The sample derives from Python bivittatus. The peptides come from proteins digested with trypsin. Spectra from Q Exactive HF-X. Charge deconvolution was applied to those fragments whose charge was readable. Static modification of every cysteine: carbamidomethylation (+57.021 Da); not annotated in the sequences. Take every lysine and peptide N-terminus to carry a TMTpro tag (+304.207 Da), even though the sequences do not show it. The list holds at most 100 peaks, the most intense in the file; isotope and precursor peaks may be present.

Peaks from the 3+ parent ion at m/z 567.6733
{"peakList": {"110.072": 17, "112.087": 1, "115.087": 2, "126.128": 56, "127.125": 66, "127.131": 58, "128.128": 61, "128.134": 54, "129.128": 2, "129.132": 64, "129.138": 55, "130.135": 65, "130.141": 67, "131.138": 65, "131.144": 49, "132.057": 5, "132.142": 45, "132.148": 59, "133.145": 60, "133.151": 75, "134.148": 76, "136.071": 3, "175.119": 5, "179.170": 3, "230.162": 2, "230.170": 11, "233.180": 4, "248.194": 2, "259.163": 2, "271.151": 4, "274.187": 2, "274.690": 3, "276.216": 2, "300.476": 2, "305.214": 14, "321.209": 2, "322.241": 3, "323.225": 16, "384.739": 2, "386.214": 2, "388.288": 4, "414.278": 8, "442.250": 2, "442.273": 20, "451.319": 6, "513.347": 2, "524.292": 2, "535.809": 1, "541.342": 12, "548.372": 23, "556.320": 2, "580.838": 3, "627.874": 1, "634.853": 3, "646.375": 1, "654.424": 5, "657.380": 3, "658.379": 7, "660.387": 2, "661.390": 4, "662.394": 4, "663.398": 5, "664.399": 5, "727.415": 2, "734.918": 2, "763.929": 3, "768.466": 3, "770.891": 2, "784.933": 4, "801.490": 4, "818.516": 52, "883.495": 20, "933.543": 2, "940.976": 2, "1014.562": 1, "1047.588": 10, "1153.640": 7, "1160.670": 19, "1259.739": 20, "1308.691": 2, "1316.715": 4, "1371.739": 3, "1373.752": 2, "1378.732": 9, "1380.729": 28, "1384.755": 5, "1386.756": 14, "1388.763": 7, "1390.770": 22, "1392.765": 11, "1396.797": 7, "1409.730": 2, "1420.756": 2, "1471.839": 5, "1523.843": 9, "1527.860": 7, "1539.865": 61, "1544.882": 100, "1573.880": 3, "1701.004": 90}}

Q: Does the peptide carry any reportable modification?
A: No, none to report.

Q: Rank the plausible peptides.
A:
* HVINDGGRPK | very high

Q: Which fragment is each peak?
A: Imm-H 110.072 | Imm-R-NH3 112.087 | tag reporter 126.128 | tag reporter 127.125 | tag reporter 127.131 | tag reporter 128.128 | tag reporter 128.134 | tag reporter 129.128 | tag reporter 129.132 | tag reporter 129.138 | tag reporter 130.135 | tag reporter 130.141 | tag reporter 131.138 | tag reporter 131.144 | tag reporter 132.142 | tag reporter 132.148 | tag reporter 133.145 | tag reporter 133.151 | tag reporter 134.148 | int GGR 271.151 | y2^2 274.690 | whole tag 305.214 | b4^2 384.739 | a1 414.278 | b5^2 442.250 | b1 442.273 | y1 451.319 | a2 513.347 | y7^2 524.292 | b2 541.342 | y2 548.372 | y8^2 580.838 | b3 654.424 | b4 768.466 | y5-NH3 801.490 | y5 818.516 | b5 883.495 | y6 933.543 | y7 1047.588 | b8 1153.640 | y8 1160.670 | y9 1259.739 | precursor 1701.004